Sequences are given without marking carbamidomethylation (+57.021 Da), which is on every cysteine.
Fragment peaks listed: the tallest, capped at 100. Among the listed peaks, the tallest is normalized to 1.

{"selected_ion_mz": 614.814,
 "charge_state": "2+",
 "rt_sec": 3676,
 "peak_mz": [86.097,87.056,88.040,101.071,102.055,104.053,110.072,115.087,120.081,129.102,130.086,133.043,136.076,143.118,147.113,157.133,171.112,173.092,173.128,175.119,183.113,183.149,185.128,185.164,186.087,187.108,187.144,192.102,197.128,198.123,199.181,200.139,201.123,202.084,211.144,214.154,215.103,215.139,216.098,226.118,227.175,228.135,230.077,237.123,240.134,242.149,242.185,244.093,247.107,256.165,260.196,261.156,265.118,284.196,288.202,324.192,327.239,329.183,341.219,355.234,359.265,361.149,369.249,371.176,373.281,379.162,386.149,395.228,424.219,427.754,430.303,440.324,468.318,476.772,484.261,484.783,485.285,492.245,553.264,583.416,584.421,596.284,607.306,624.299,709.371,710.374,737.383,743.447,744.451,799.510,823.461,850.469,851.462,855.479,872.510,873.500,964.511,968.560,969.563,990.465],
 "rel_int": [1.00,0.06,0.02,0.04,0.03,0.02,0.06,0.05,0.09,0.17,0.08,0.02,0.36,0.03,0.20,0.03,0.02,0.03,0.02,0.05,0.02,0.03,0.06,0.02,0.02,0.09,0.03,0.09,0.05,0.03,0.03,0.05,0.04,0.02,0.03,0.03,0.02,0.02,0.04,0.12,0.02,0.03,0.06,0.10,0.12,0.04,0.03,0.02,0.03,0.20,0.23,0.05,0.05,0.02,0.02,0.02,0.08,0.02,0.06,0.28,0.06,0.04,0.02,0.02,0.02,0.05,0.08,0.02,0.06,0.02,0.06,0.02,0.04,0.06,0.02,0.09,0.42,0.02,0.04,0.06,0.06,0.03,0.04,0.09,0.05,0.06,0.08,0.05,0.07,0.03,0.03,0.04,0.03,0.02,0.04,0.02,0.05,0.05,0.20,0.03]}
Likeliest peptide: YTNLLAEYNK (near certain)
Chemical formula: C56H85N13O18 | Cleavages seen: 8 of 9 | Protein match: V-type proton ATPase subunit C (GL50803_0087058, A8BB76) | Residues: 221-230 | Protein's organism: Giardia intestinalis | Observed mass: 1227.613 Da
Peak labels:
- imm. L/I, 86.097
- imm. Y, 136.076
- y1, 147.113
- y1-H2O, 129.102
- a2, 237.123
- y5, 624.299
- y6, 737.383
- y1-NH3, 130.086
- imm. N, 87.056
- y3, 424.219
- NLL internal, 341.219
- y8, 964.511
- b2, 265.118
- y2, 261.156
- b3, 379.162
- b3-H2O, 361.149
- y7, 850.469
- y4, 553.264
- b2-H2O, 247.107
- imm. E, 102.055
- TNL internal, 329.183
- b4, 492.245
Probably mixed in: GSLPQCPIIIK, charge 2, m/z 613.35; its peaks: y2 260.196, y3 373.281, y5 583.416, y6 743.447, y8 968.560

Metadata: Sampled organism(s): Giardia lamblia ATCC 50803. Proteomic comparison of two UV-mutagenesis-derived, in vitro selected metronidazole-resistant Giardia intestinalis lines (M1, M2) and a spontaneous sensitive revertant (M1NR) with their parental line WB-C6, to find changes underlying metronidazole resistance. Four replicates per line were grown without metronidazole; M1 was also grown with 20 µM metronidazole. Sample conditions: material: trophozoite cells; medium: TYI-S-33; strain: WB-C6; genotype: parental, metronidazole sensitive. Digest: trypsin. Which instrument and fragmentation? Q Exactive Plus and HCD.